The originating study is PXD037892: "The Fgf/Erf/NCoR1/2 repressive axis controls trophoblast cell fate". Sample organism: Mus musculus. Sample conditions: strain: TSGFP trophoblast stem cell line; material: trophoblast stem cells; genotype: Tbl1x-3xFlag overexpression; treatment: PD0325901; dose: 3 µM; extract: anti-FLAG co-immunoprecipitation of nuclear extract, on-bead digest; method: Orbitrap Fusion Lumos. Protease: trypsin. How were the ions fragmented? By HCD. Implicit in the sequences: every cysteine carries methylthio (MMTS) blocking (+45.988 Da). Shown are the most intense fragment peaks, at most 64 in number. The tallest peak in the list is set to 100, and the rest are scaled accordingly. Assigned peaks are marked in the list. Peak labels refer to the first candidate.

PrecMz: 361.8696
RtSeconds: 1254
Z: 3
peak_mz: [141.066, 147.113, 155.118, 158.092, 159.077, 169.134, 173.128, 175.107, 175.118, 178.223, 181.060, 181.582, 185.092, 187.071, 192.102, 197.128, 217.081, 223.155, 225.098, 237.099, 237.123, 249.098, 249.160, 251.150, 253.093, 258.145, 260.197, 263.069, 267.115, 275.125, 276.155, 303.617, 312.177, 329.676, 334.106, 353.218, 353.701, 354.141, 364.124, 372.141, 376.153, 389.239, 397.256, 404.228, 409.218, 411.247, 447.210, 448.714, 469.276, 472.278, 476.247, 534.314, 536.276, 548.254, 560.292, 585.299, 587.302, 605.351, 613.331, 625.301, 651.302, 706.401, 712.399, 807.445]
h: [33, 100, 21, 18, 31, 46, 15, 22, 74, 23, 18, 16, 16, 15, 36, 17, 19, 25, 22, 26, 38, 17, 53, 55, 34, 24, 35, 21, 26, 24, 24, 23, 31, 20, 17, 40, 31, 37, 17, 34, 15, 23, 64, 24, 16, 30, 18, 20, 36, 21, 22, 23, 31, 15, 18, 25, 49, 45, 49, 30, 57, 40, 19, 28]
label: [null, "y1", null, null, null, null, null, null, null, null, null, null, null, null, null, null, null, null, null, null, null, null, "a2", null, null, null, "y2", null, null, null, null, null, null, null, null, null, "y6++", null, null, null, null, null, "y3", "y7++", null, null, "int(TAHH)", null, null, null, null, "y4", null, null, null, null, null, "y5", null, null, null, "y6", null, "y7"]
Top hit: LYTTAHHLK - high, 99%
Modified residues: none
Explained intensity: 24%
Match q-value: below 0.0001
Residues whose order the peaks leave open: L1-Y2